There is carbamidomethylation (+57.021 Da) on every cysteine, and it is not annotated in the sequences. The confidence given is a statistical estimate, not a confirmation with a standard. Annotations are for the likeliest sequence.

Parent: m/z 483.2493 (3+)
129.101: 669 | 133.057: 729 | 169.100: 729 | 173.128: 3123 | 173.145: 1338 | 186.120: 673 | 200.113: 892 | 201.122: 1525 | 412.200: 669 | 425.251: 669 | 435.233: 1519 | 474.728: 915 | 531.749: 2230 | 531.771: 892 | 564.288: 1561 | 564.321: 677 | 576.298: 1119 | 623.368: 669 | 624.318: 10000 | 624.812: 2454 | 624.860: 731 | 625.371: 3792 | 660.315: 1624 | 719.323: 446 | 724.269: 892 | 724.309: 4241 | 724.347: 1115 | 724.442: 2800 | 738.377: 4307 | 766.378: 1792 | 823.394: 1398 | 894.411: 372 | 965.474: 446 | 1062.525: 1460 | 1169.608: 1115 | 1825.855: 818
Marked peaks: {"169.10": "int. PA", "173.13": "a2", "201.12": "b2", "412.20": "y6++", "435.23": "y3", "474.73": "y8-NH3++", "531.75": "y9++", "564.29": "y4", "624.32": "y11++", "624.81": "y11++ isotope", "625.37": "b7", "660.32": "y5-CH4SO", "724.31": "y5", "724.44": "b8", "823.39": "y6", "894.41": "y7", "965.47": "y8", "1062.53": "y9"}
Suggested sequence: SIGKPAAVCEM[+15.9949]IR
Conf.: high
Modifications: oxidation on M11; Calculated monoisotopic mass: 1446.7323 Da; Mass error: -4.3 ppm; Intensity explained: 68%; Bonds covered: 8 of 12; Protein's organism: Opisthorchis viverrini; Measured neutral mass: 1446.726 Da

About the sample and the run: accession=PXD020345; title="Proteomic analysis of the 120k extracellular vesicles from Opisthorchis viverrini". Species sampled: Opisthorchis viverrini. Conditions of this sample: material: 120k extracellular vesicles from adult worm excretory/secretory products; medium: RPMI 1640 with 1% glucose; extract: intravesicular cargo proteins (sonication release); fraction: gel slice 2. Digest: trypsin. Spectra were acquired on TripleTOF 6600.